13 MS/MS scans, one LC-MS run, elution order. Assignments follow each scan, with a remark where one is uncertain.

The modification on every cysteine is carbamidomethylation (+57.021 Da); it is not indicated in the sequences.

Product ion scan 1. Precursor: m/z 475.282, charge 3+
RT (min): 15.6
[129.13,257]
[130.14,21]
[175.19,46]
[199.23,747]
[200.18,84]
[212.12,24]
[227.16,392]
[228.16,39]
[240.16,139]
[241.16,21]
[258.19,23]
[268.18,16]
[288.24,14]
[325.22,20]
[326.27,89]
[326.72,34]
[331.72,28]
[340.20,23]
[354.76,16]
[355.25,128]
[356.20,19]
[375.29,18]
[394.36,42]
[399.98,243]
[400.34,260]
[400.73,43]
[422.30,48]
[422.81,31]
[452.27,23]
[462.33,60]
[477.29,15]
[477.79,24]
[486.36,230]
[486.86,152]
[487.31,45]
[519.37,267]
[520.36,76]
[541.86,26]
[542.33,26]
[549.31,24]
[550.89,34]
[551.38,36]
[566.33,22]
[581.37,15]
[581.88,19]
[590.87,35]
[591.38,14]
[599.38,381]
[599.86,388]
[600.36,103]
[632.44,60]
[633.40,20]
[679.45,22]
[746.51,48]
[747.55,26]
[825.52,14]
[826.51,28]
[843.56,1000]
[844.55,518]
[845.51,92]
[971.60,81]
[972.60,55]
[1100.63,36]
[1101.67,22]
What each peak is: y(1) +R = 175.19; y(2) +I = 288.24; y(3) +S = 375.29; y(4) +S = 462.33; y(5) +G = 519.37; y(6) +I = 632.44; y(7) +N = 746.51; y(8) +P = 843.56; y(8) 2+ = 422.30; y(9) +K = 971.60; y(9) 2+ = 486.36; y(10) +E = 1100.63; y(10) 2+ = 550.89; y(11) 2+ +P = 599.38; y(11) 3+ = 400.34; b(2) +II = 227.16; b(5) +PEK = 581.37; y(8)-NH3 = 826.51; y(10)-H2O 2+ = 541.86; a(2) = 199.23; y(5) 13C = 520.36; y(6) 13C = 633.40; y(7) 13C = 747.55; y(8) 13C = 844.55; y(9) 13C = 972.60; y(10) 13C = 1101.67
Likeliest peptide: IIPEKPNIGSSIR
Conf.: near certain
Other candidates: none in contention

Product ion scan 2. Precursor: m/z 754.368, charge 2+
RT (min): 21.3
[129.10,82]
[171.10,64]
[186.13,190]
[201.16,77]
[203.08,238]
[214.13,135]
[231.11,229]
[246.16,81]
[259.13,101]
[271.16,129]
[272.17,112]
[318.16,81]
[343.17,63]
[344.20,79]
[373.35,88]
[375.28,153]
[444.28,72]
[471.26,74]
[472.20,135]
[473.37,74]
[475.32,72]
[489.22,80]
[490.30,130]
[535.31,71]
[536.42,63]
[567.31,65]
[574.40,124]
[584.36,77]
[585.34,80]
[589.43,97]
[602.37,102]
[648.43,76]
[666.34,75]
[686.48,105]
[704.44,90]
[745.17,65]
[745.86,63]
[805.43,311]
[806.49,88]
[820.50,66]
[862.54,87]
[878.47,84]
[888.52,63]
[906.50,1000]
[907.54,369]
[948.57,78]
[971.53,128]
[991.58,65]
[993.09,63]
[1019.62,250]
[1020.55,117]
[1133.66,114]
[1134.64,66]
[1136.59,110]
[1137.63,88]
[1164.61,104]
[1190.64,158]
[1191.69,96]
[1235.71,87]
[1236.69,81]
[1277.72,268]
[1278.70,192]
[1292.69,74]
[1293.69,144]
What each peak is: y(4) = 490.30; y(5) +V = 589.43; y(6) +D = 704.44; y(7) +T = 805.43; y(8) +T = 906.50; y(9) +I = 1019.62; y(10) +N = 1133.66; y(10) 2+ = 567.31; y(11) +G = 1190.64; y(12) +S = 1277.72; b(2) +TE = 231.11; b(3) +S = 318.16; b(5) +GN = 489.22; b(6) +I = 602.37; y(2)-NH3 = 271.16; y(8)-H2O = 888.52; b(2)-NH3 = 214.13; b(5)-H2O = 471.26; b(5)-NH3 = 472.20; b(6)-H2O = 584.36; b(6)-NH3 = 585.34; a(2) = 203.08; a(6) = 574.40; y(3) or b(4) = 375.28; y(6)-H2O or b(7)-NH3 = 686.48; y(7) 13C = 806.49; y(8) 13C = 907.54; y(9) 13C = 1020.55; y(10) 13C = 1134.64; y(11) 13C = 1191.69; y(12) 13C = 1278.70
Likeliest peptide: TESGNITTDVDSLR
Conf.: near certain
Other candidates: none in contention

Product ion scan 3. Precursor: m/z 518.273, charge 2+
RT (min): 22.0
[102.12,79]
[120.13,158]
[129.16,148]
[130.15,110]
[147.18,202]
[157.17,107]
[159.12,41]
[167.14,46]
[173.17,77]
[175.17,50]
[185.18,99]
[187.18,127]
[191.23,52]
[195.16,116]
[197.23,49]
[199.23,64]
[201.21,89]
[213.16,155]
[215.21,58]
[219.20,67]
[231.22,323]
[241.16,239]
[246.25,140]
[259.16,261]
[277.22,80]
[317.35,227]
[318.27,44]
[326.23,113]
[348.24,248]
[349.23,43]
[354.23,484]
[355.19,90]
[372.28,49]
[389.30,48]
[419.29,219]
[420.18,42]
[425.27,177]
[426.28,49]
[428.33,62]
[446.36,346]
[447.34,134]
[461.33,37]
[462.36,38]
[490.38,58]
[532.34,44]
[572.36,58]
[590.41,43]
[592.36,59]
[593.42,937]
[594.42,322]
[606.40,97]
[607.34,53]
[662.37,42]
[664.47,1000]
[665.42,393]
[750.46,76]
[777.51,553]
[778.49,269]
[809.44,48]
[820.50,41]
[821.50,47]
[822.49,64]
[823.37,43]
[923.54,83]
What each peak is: y(1) +K = 147.18; y(2) +V = 246.25; y(3) +A = 317.35; y(4) +E = 446.36; y(5) +F = 593.42; y(6) +A = 664.47; y(7) +L = 777.51; y(7) 2+ = 389.30; b(2) +EE = 259.16; b(3) +L = 372.28; b(5) +AF = 590.41; y(1)-H2O = 129.16; y(4)-H2O = 428.33; b(2)-H2O = 241.16; b(3)-H2O = 354.23; b(4)-H2O = 425.27; b(5)-H2O = 572.36; a(1) = 102.12; a(2) = 231.22; F immonium = 120.13; b(3)-H2O 13C = 355.19; b(4)-H2O 13C = 426.28; y(4) 13C = 447.34; y(5) 13C = 594.42; y(6) 13C = 665.42; y(7) 13C = 778.49
Likeliest peptide: EELAFEAVK
Conf.: near certain
Other candidates: none in contention

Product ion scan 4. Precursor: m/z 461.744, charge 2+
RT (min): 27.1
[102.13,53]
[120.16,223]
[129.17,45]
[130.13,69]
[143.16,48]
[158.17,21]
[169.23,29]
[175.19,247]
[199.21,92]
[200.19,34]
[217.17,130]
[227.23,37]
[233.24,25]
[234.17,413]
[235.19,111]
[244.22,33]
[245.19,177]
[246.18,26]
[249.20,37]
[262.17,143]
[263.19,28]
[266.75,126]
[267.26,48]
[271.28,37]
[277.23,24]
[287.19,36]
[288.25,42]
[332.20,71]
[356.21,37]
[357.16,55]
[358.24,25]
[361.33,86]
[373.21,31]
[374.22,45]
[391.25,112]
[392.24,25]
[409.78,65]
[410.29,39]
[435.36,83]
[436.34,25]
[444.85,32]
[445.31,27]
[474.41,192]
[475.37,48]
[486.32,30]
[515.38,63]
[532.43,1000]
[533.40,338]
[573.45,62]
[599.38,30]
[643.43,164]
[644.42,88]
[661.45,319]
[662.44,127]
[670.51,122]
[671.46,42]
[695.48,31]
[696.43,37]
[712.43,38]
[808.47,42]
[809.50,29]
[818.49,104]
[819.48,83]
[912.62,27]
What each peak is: y(1) +R = 175.19; y(2) +I = 288.25; y(3) +F = 435.36; y(4) +P = 532.43; y(4) 2+ = 266.75; y(5) +E = 661.45; y(6) +F = 808.47; b(2) +NF = 262.17; b(3) +E = 391.25; y(1)-NH3 = 158.17; y(2)-NH3 = 271.28; y(4)-NH3 = 515.38; y(5)-H2O = 643.43; b(2)-H2O = 244.22; b(2)-NH3 = 245.19; b(3)-H2O = 373.21; b(3)-NH3 = 374.22; a(2) = 234.17; F immonium = 120.16; b(3) 13C = 392.24; y(3) 13C = 436.34; y(4) 13C = 533.40; y(5) 13C = 662.44
Likeliest peptide: NFEPFIR
Conf.: near certain
Other candidates: none in contention

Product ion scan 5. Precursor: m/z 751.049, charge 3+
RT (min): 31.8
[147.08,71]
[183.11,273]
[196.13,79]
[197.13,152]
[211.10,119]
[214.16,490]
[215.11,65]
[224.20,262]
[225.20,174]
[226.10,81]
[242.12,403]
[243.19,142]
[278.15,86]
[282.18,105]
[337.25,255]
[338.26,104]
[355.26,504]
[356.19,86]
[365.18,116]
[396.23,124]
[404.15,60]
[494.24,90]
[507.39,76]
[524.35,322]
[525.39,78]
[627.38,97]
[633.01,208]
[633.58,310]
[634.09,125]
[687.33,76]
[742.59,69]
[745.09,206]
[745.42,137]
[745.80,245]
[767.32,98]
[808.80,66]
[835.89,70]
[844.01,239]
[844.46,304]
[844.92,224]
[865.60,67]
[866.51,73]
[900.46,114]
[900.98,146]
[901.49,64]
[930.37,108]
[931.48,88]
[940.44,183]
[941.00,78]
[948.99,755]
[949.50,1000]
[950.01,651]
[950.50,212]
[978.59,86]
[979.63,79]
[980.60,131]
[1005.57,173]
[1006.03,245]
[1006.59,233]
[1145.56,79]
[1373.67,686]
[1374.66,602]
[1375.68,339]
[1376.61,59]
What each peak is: y(1) +K = 147.08; y(2) +M = 278.15; y(3) +S = 365.18; y(3) 2+ = 183.11; y(4) +E = 494.24; y(6) +CI = 767.32; y(7) +Y = 930.37; y(9) +SQ = 1145.56; y(11) +PM = 1373.67; y(11) 2+ = 687.33; y(13) 2+ +NK = 808.80; y(14) 2+ +A = 844.01; y(15) 2+ +I = 900.46; y(16) 2+ +P = 948.99; y(16) 3+ = 633.01; y(17) 2+ +L = 1005.57; b(2) +QL = 242.12; b(3) +L = 355.26; y(12)-H2O 2+ = 742.59; b(2)-H2O = 224.20; b(3)-H2O = 337.25; b(17)-H2O 2+ = 978.59; a(2) = 214.16; precursor-H2O 3+ = 745.09; b(3) 13C = 356.19; y(11) 13C = 1374.66
Likeliest peptide: QLLPIANKPMSQYCIESMK
Conf.: near certain
Other candidates: none in contention

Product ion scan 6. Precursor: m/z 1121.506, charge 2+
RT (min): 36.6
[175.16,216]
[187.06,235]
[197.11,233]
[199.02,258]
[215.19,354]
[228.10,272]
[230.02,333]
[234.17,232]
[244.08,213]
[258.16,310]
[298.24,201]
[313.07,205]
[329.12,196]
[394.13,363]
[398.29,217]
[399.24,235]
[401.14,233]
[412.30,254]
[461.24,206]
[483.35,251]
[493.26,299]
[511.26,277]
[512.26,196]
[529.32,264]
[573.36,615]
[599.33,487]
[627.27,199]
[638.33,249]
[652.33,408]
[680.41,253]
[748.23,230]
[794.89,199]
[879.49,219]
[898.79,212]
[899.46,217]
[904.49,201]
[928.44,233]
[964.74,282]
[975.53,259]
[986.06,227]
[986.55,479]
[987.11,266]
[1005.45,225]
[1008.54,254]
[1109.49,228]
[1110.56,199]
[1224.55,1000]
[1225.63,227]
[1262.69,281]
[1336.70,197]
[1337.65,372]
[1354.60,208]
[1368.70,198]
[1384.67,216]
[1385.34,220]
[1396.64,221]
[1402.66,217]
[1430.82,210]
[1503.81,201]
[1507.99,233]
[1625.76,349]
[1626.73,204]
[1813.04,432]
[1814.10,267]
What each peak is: y(2) +SK = 234.17; y(3) +C = 394.13; y(5) +EE = 652.33; y(7) +NI = 879.49; y(8) +E = 1008.54; y(9) +T = 1109.49; y(10) +D = 1224.55; y(11) +I = 1337.65; y(13) +CQ = 1625.76; b(5)-H2O = 599.33; a(2) = 215.19; y(9) 13C = 1110.56; y(10) 13C = 1225.63; y(13) 13C = 1626.73
Likeliest peptide: ELLNFCQIDTENIEECSK
Conf.: near certain
Other candidates: none in contention

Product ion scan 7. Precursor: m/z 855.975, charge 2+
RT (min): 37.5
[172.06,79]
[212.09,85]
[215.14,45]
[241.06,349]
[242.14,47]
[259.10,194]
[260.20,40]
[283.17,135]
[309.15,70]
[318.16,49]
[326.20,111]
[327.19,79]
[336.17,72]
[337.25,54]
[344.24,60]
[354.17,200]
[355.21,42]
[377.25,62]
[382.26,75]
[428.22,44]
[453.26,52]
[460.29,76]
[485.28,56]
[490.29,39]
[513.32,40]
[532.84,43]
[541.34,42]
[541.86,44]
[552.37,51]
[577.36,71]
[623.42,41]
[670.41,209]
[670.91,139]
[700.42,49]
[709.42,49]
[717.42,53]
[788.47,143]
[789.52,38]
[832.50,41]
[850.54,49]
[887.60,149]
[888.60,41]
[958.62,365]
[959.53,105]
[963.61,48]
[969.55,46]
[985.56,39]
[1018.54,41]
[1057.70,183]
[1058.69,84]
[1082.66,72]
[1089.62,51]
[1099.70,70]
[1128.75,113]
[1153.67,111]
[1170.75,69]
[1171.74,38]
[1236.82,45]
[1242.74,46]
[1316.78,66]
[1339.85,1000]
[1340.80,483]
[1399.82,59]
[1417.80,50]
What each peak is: y(3) +TEK = 377.25; y(4) +I = 490.29; y(6) +NI = 717.42; y(7) +A = 788.47; y(8) +V = 887.60; y(9) +A = 958.62; y(10) +V = 1057.70; y(11) +A = 1128.75; y(12) +N = 1242.74; y(13) +P = 1339.85; y(13) 2+ = 670.41; b(2) +GN = 172.06; b(3) +S = 259.10; y(6)-NH3 = 700.42; b(3)-H2O = 241.06; b(4)-H2O = 354.17; b(14)-H2O = 1316.78; b(15)-H2O = 1417.80; a(4) = 344.24; y(7) 13C = 789.52; y(8) 13C = 888.60; y(9) 13C = 959.53; y(10) 13C = 1058.69; y(13) 13C = 1340.80
Likeliest peptide: GNSIPNAVAVANIITEK
Conf.: near certain
Other candidates: none in contention

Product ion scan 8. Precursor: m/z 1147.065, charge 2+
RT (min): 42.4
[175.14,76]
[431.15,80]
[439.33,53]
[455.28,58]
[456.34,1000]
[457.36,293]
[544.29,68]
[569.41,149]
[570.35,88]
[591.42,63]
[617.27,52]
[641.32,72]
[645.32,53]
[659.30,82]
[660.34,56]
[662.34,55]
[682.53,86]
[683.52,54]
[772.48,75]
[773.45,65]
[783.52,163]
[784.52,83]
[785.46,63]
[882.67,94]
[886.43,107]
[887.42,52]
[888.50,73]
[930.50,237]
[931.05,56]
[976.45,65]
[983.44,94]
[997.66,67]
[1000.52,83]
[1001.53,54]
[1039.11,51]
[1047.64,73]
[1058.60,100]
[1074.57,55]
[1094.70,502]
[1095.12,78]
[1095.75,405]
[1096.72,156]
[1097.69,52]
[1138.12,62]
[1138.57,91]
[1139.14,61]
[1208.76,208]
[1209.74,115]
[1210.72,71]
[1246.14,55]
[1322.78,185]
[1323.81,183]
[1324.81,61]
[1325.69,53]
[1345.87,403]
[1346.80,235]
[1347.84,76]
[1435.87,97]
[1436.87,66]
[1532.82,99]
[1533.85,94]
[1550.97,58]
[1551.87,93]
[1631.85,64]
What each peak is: y(5) = 591.42; y(8) +PEI = 930.50; y(9) +K = 1058.60; y(13) = 1532.82; y(14) +V = 1631.85; b(6) = 662.34; b(12) 2+ = 682.53; b(6)-NH3 = 645.32; precursor-H2O 2+ = 1138.12; y(13) 13C = 1533.85
Likeliest peptide: DFGNDIVCNISKPEIMELAK
Conf.: likely
Other candidates: none in contention

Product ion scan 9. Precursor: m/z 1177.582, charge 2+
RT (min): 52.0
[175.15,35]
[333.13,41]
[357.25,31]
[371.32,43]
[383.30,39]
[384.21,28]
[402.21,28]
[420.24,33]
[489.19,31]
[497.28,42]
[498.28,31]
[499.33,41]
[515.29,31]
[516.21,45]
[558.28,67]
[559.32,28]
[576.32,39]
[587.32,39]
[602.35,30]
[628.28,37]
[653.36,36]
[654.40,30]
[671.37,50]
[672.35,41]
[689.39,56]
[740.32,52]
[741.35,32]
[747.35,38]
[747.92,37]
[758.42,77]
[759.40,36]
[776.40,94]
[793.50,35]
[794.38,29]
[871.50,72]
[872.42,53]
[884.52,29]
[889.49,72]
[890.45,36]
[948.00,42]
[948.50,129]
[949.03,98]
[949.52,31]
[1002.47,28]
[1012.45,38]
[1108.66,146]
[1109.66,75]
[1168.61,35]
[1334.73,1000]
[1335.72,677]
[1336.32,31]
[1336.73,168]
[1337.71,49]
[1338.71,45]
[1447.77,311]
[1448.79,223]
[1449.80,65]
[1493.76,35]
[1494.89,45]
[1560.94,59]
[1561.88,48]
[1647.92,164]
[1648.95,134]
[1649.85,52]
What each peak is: y(1) +R = 175.15; y(3) +PV = 371.32; y(4) +Q = 499.33; y(6) +FF = 793.50; y(9) +PSM = 1108.66; y(11) +PE = 1334.73; y(12) +I = 1447.77; y(13) +I = 1560.94; y(14) +S = 1647.92; b(3) +NSM = 333.13; b(4) +S = 420.24; b(8) = 794.38; b(4)-H2O = 402.21; b(5)-H2O = 489.19; b(6)-H2O = 576.32; b(7)-H2O = 689.39; b(8)-H2O = 776.40; b(9)-H2O = 889.49; b(10)-H2O = 1002.47; precursor-H2O 2+ = 1168.61; y(9) 13C = 1109.66; y(11) 13C = 1335.72; y(12) 13C = 1448.79; y(14) 13C = 1648.95
Likeliest peptide: NSMSSSISIIPEPSMFFQPVR
Conf.: near certain
Other candidates: none in contention

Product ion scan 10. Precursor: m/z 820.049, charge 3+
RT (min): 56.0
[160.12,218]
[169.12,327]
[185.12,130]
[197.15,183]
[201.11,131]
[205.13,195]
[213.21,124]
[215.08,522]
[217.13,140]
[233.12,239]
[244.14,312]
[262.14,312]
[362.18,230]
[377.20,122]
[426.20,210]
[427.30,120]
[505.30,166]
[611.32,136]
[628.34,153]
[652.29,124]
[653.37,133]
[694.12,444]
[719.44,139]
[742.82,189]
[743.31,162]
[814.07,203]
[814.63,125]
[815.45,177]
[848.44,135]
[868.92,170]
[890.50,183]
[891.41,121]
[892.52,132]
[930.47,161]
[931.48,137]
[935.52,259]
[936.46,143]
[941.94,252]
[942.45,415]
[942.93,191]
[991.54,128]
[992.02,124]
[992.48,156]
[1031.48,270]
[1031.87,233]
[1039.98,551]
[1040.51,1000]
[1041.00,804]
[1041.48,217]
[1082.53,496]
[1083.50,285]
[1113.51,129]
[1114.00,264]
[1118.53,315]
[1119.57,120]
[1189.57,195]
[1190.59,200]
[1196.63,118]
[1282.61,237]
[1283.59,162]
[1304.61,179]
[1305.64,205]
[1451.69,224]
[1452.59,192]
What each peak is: y(2) +DK = 262.14; y(3) +D = 377.20; y(4) +K = 505.30; y(5) +F = 652.29; y(6) +Y = 815.45; y(7) +D = 930.47; y(8) +T = 1031.48; y(9) +S = 1118.53; y(10) +A = 1189.57; y(11) +D = 1304.61; y(12) +F = 1451.69; y(16) 2+ = 941.94; y(16) 3+ = 628.34; y(17) 2+ +V = 991.54; y(18) 2+ +P = 1039.98; y(18) 3+ = 694.12; y(19) 2+ +F = 1114.00; y(19) 3+ = 742.82; b(2) +MT = 233.12; b(18) 2+ = 1041.00; y(2)-H2O = 244.14; b(2)-H2O = 215.08; b(3)-H2O = 362.18; a(2) = 205.13; y(9) 13C = 1119.57; y(12) 13C = 1452.59
Likeliest peptide: MTFPVFNGLFDASTDYFKDDK
Conf.: near certain
Other candidates: none in contention

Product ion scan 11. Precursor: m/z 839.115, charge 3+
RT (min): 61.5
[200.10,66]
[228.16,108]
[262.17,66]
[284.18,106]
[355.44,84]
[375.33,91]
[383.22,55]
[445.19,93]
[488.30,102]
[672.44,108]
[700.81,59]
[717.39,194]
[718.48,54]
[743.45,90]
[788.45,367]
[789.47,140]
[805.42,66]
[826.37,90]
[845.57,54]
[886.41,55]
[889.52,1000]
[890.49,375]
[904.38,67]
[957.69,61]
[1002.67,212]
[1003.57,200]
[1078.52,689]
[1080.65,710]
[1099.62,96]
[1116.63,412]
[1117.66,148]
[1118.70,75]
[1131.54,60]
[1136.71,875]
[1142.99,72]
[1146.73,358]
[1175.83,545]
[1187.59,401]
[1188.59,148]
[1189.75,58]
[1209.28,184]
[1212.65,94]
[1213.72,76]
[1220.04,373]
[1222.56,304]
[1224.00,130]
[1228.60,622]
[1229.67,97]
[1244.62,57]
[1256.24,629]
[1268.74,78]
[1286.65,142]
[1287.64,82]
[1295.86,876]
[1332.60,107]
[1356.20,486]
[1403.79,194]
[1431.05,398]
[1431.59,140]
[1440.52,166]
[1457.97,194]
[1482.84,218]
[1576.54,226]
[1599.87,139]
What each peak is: y(2) +SR = 262.17; y(3) +L = 375.33; y(4) +L = 488.30; y(6) +ND = 717.39; y(7) +A = 788.45; y(8) +T = 889.52; y(8) 2+ = 445.19; y(9) +L = 1002.67; y(10) +N = 1116.63; y(11) +L = 1229.67; b(3) +IGL = 284.18; b(4) +V = 383.22; b(7) +SSD = 672.44; b(8) +A = 743.45; b(10) +TL = 957.69; b(12) +DD = 1187.59; b(13) +V = 1286.65; y(10)-NH3 = 1099.62; y(11)-NH3 = 1212.65; b(9)-H2O = 826.37; b(13)-H2O = 1268.74; y(6) 13C = 718.48; y(7) 13C = 789.47; y(8) 13C = 890.49; y(10) 13C = 1117.66; b(12) 13C = 1188.59; y(11)-NH3 13C = 1213.72; b(13) 13C = 1287.64
Likeliest peptide: IGLVSSDATLDDVLNLTANDLLSR
Conf.: near certain
Other candidates: none in contention

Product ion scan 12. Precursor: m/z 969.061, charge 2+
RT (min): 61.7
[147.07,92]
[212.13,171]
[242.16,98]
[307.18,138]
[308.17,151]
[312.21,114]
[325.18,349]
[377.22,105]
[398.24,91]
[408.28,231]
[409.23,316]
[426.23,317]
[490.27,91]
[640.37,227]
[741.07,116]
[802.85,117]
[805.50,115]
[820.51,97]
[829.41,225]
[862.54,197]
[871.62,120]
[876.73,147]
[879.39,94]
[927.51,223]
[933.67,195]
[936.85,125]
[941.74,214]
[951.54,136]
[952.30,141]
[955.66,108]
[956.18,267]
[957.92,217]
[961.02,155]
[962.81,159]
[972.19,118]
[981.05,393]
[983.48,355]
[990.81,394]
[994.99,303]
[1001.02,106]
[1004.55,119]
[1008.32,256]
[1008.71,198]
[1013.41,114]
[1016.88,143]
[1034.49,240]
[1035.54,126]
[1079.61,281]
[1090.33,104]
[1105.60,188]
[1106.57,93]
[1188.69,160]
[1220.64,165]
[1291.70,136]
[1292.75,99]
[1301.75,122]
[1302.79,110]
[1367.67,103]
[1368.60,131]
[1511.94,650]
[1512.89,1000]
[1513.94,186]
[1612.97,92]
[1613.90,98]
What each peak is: y(1) +K = 147.07; y(3) +TE = 377.22; y(4) +L = 490.27; y(8) = 1004.55; y(10) +LA = 1188.69; y(11) +I = 1301.75; y(13) +PI = 1511.94; y(14) +T = 1612.97; b(2) +NP = 212.13; b(3) +L = 325.18; b(4) +T = 426.23; b(8) = 862.54; b(9) +A = 933.67; b(3)-H2O = 307.18; b(3)-NH3 = 308.17; b(4)-H2O = 408.28; b(4)-NH3 = 409.23; a(4) = 398.24; y(11) 13C = 1302.79; y(14) 13C = 1613.90
Likeliest peptide: NPLTPIILACQLLLTEK
Conf.: near certain
Other candidates: none in contention

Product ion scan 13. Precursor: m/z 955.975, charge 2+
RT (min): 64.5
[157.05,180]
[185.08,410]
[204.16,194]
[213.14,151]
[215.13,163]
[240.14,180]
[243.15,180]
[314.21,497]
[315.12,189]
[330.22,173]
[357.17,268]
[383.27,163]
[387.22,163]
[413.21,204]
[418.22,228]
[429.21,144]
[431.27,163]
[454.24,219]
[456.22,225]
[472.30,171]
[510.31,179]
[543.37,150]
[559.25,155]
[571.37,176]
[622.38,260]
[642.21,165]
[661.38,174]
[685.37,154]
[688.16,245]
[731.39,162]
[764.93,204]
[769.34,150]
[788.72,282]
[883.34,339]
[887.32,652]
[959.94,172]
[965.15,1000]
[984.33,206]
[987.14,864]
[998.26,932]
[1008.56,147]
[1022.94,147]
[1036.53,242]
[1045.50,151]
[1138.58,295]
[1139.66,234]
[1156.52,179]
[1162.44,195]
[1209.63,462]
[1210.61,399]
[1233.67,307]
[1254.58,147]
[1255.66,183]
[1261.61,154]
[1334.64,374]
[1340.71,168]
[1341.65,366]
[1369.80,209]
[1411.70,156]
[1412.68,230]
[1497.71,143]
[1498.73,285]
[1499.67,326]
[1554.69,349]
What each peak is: y(2) +GK = 204.16; y(4) +TL = 418.22; y(6) +GF = 622.38; y(10) = 1138.58; y(11) +A = 1209.63; y(12) +M = 1340.71; y(13) +A = 1411.70; y(14) +S = 1498.73; b(2) +AL = 185.08; b(3) +E = 314.21; b(4) +V = 413.21; b(6) +SA = 571.37; b(7)-NH3 = 685.37; a(2) = 157.05; a(5) = 472.30; a(6) = 543.37; a(12) = 1261.61; y(10) 13C = 1139.66; y(11) 13C = 1210.61; y(14) 13C = 1499.67
Likeliest peptide: ALEVSAMACENLGFTLGK
Conf.: near certain
Other candidates: none in contention

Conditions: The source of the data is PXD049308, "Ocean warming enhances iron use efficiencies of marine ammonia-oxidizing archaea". The sample originates from Nitrosopumilus maritimus SCM1. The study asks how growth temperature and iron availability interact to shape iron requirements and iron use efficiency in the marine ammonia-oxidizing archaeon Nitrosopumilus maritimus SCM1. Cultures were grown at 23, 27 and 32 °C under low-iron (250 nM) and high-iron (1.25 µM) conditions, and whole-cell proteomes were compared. The sample: strain: SCM1; material: whole cells; medium: trace metal clean medium with 1 mM ammonia. Digestion: trypsin. The spectra were recorded on Orbitrap Fusion. Fragment tolerance: 0.5 m/z.